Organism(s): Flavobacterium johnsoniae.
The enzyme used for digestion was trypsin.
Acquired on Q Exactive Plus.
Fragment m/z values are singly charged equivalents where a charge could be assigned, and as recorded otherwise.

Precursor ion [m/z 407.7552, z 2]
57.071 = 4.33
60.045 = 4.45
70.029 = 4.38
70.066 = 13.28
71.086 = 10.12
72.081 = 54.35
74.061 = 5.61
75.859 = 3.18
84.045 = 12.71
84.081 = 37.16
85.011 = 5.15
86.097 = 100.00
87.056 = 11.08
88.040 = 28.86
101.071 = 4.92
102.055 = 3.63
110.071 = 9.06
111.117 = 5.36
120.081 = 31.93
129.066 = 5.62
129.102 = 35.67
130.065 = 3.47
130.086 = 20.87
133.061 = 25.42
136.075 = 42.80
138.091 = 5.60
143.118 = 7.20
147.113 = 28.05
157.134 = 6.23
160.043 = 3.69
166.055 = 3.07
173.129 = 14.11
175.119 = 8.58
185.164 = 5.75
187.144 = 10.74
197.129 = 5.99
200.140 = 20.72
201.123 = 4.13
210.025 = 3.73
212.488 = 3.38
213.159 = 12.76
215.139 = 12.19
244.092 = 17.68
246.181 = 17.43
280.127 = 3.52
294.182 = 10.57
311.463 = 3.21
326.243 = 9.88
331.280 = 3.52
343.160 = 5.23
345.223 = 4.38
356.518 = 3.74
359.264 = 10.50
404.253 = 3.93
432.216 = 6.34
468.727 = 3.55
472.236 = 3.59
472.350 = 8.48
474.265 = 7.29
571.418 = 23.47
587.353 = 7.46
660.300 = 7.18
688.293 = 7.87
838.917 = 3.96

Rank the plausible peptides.
DQVLLVK [0.95]

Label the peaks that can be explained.
72.081 -> imm. V; 84.045 -> imm. Q-NH3; 84.081 -> imm. K-NH3; 86.097 -> imm. L/I; 88.040 -> a1; 101.071 -> imm. Q; 129.102 -> y1-H2O; 130.086 -> y1-NH3; 147.113 -> y1; 244.092 -> b2; 246.181 -> y2; 326.243 -> internal VLL; 343.160 -> b3; 359.264 -> y3; 472.350 -> y4; 571.418 -> y5

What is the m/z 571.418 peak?
Peak m/z 571.418 -> y5: the last 5 residues (VLLVK), charge 1+.

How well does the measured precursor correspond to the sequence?
m/z calculated: 407.7553. Resulting error: -0.2 ppm.

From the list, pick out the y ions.
y1, y2, y3, y4 and y5.